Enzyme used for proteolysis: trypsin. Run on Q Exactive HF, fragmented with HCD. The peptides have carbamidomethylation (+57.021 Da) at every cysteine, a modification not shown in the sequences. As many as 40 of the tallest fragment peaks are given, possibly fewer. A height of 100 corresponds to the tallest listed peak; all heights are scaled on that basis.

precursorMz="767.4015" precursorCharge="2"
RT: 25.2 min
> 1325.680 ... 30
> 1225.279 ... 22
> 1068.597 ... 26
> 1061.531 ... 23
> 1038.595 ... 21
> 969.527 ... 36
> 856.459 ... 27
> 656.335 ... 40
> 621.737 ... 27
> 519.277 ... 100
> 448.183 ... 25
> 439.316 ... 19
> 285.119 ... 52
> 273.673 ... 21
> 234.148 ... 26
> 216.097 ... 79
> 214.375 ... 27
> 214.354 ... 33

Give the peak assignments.
y2+: 234.148
y5+: 519.277
y6+: 656.335
y7+: 856.459
y8+: 969.527
y9+: 1068.597
b2+: 216.097
b3-H2O+: 285.119
b4-H2O+: 448.183

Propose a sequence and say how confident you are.
- NTSYVLK[+72.0211]HPSTSK (fairly high)

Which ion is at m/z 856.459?
The peak at m/z 856.459 is assigned to y7+, which represents the last 7 residues (KHPSTSK), charge 1+.

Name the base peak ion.
That's y5+ at m/z 519.277, in other words the last 5 residues (PSTSK), charge 1+.

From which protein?
Zinc finger protein 280C (ZNF280C, Q8ND82), residues 168 to 180.

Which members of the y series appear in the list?
y2, y5, y6, y7, y8 and y9.